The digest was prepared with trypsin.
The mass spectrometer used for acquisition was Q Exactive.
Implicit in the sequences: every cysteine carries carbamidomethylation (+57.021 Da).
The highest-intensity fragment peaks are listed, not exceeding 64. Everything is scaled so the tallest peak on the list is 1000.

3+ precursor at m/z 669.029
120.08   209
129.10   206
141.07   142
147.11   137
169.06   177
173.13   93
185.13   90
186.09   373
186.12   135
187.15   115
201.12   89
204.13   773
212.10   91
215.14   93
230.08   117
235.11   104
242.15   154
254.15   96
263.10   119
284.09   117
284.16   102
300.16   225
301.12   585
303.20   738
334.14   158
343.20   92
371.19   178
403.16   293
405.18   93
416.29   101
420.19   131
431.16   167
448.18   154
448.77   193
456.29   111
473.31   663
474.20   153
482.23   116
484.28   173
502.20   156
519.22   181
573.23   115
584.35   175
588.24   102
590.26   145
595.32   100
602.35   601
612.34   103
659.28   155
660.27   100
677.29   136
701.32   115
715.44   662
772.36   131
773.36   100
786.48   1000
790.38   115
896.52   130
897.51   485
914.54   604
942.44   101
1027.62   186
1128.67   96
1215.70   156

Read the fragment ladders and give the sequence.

The precursor sits at m/z 669.029 with charge 3+, so the neutral mass is 2004.065 Da.

y-ion ladder, read starting at the C-terminus, from H2O plus a proton (19.018):
y1 147.11: +128.09 = K
y2 204.13: +57.02 = G
y3 303.20: +99.07 = V
y4 416.29: +113.09 = L/I
y5 473.31: +57.02 = G
y6 602.35: +129.04 = E
y7 715.44: +113.09 = L/I
y8 786.48: +71.04 = A
y9 914.54: +128.06 = Q
y10 1027.62: +113.08 = L/I
y11 1128.67: +101.05 = T
y12 1215.70: +87.03 = S
Delta mass, final y ion to intact peptide (MH+): 789.37 = an unresolved gap

b ladder, starting at 1.007 for a proton, read from the N-terminus:
b2 186.09: +185.08 = a gap that fits A + N, or G + Q (order open)
b3 301.12: +115.03 = D
b4 448.18: +147.06 = F
b5 519.22: +71.04 = A
b6 590.26: +71.04 = A
b7 677.29: +87.03 = S
b8 790.38: +113.09 = L/I

What the steps support is {185.08}DFAASLSTLQALEGLVGK; they leave the rest open. Mass does not tell L from I, so L stands for either.

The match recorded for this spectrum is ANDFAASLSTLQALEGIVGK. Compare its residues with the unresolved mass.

Gap 185.08 -> AN (185.080)
Its calculated mass is 2004.053 Da, and the precursor gives 2004.065.

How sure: secure, 99%
Peaks accounted for:
* 120.08 = imm(F)
* 129.10 = y1-H2O
* 147.11 = y1
* 169.06 = b2-NH3
* 173.13 = SL-CO internal
* 185.13 = AL internal
* 186.09 = b2
* 186.12 = y2-H2O
* 187.15 = TL-CO internal
* 201.12 = SL internal
* 204.13 = y2
* 215.14 = TL internal
* 230.08 = ND internal
* 235.11 = DF-CO internal
* 242.15 = LQ internal
* 263.10 = DF internal
* 284.09 = b3-NH3
* 300.16 = LEG internal
* 301.12 = b3
* 303.20 = y3
* 334.14 = DFA internal
* 343.20 = TLQ internal
* 371.19 = ALEG internal
* 405.18 = DFAA internal
* 416.29 = y4
* 420.19 = a4
* 431.16 = b4-NH3
* 448.18 = b4
* 448.77 = y9-H2O^2
* 456.29 = y5-NH3
* 473.31 = y5
* 502.20 = b5-NH3
* 519.22 = b5
* 573.23 = b6-NH3
* 584.35 = y6-H2O
* 590.26 = b6
* 602.35 = y6
* 659.28 = b7-H2O
* 660.27 = b7-NH3
* 677.29 = b7
* 715.44 = y7
* 772.36 = b8-H2O
* 773.36 = b8-NH3
* 786.48 = y8
* 790.38 = b8
* 896.52 = y9-H2O
* 897.51 = y9-NH3
* 914.54 = y9
* 1027.62 = y10
* 1128.67 = y11
* 1215.70 = y12